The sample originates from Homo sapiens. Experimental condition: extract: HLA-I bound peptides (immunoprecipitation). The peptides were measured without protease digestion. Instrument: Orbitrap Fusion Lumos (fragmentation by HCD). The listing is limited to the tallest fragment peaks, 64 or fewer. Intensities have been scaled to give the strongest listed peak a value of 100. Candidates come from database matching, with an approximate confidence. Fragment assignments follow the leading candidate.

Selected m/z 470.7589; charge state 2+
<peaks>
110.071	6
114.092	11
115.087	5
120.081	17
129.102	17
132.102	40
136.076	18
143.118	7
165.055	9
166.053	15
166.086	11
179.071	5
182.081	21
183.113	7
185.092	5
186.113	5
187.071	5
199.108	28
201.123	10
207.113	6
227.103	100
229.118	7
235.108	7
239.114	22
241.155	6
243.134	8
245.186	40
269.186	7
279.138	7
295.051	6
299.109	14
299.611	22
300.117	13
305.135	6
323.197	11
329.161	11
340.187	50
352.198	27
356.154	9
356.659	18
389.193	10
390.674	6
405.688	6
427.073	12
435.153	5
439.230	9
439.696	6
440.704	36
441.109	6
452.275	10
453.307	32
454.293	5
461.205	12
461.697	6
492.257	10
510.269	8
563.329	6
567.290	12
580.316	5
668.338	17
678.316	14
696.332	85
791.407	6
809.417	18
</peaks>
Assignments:
imm H: 110.071
y1-18: 114.092
y1: 132.102
b2: 239.114
y2: 245.186
b3: 352.198
b4: 439.230
b5-18: 492.257
b5: 510.269
b6: 567.290
a7: 668.338
b7-18: 678.316
b7: 696.332
b8-18: 791.407
b8: 809.417
Candidate sequences:
* THLSAGELL (prob. 0.99)
Formula: C41H69N11O14; Intensity explained: 33%; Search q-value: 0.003; Protein: UMP-CMP kinase (CMPK1, P30085); Species: Homo sapiens; Measured neutral mass: 939.503 Da